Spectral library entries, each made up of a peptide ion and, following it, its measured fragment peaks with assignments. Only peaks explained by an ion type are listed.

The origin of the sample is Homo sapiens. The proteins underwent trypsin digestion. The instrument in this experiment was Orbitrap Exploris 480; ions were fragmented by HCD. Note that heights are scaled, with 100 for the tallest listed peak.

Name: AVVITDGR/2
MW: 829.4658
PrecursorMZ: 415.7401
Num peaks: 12
143.1178 86 a2
171.1127 58 b2
175.1189 11 y1
185.1647 29 int(VI-CO)
213.1597 9 int(VI)
232.1403 35 y2
270.1815 19 b3
321.6826 6 y6-H2O^2
347.1674 6 y3
448.2151 53 y4
561.2988 71 y5
660.3674 100 y6
How sure: confident, 99%